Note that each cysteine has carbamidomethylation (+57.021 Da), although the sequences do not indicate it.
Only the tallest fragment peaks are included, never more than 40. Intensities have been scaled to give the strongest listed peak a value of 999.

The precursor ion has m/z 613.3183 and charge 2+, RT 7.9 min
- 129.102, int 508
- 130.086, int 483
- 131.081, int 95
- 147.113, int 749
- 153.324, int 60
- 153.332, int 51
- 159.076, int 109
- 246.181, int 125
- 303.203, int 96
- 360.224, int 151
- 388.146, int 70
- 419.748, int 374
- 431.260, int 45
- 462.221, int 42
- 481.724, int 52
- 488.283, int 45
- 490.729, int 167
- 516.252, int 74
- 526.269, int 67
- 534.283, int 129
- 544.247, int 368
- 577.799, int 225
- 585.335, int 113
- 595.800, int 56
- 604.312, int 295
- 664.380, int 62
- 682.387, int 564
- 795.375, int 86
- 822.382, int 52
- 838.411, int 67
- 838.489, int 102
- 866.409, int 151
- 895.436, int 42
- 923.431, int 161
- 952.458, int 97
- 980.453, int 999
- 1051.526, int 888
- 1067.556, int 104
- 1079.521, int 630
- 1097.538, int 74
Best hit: ASNDRPPGAGGVK, probability 0.99
Modified residues: none | Theoretical neutral mass: 1224.6211 Da | Matched intensity: 95% | Cleavages seen: 11 of 12 | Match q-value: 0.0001 | Protein: Adenylosuccinate synthetase isozyme 1 (ADSS1, Q8N142) | Protein positions: 6-18 | Species: Homo sapiens | Measured neutral mass: 1224.622 Da | Residues whose order the peaks leave open: N3-D4
Assignments: 980.45 (b11); 1051.53 (a12); 147.11 (y1); 1079.52 (b12); 682.39 (y8); 129.10 (y1-H2O); 130.09 (y1-NH3); 419.75 (y9^2); 544.25 (b5); 604.31 (p-H2O^2); 577.80 (y12^2); 490.73 (b11^2); 923.43 (b10); 360.22 (y4); 866.41 (b9); 534.28 (y11^2); 246.18 (y2); 585.34 (y7); 159.08 (b2); 1067.56 (y11); 838.49 (y9); 952.46 (a11); 303.20 (y3); 131.08 (a2); 795.38 (b8); 516.25 (a5); 388.15 (b4); 838.41 (a9); 481.72 (b11-H2O^2); 488.28 (y6); 431.26 (y5); 895.44 (a10); 462.22 (b10^2)

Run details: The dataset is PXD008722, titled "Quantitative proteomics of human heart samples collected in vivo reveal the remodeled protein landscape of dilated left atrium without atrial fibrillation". Material from Homo sapiens was analysed. Experimental condition: material: right atrium biopsy; clinical group: mitral valve regurgitation; fraction: 8. The proteins were cleaved with trypsin. Instrument = Q Exactive; fragmentation = HCD.